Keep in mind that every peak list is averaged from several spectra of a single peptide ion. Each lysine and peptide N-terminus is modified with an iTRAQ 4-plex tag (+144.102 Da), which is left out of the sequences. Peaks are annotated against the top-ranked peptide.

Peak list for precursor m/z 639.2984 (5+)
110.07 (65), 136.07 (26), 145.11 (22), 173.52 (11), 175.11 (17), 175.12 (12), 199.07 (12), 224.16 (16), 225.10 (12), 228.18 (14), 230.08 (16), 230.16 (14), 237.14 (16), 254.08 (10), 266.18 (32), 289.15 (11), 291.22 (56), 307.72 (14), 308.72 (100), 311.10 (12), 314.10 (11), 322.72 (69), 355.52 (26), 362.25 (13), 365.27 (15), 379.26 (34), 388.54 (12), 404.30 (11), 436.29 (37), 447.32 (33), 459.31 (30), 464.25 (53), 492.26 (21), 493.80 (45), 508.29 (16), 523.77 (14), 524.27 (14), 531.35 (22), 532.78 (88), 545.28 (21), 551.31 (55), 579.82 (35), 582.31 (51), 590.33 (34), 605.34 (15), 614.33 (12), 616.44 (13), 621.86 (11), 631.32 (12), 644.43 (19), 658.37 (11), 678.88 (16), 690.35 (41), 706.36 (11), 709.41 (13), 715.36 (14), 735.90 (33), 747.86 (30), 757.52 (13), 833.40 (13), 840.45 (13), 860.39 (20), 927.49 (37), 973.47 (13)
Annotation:
291.22  y1 +K
447.32  y2 +R
224.16  y2^2
709.41  y4 +FD
840.45  y5 +M
927.49  y6 +S
464.25  y6^2
532.78  y7^2 +H
355.52  y7^3
582.31  y8^2 +V
388.54  y8^3
690.35  y10^2 +TD
747.86  y11^2 +D
833.40  y13^2 +GN
531.35  b2 +KN
266.18  b2^2
644.43  b3 +I
322.72  b3^2
757.52  b4 +L
379.26  b4^2
436.29  b5^2 +N
493.80  b6^2 +D
551.31  b7^2 +D
579.82  b8^2 +G
523.77  y7-H2O^2
631.32  y9-NH3^2
614.33  b9-H3PO4^2
715.36  b11-H3PO4^2
616.44  a3
225.10  int HS
230.08  int ND
237.14  int VH
110.07  H immonium
145.11  tag ion
524.27  y7-H2O^2 iso1
Top hit: KNILNDDGS(ph)SDGNDTDVHSMFDRK, probability 0.80; or KNILNDDGSS(ph)DGNDTDVHSMFDRK, probability 0.20

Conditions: The sample was prepared from Plasmodium falciparum. Acquired with HCD fragmentation.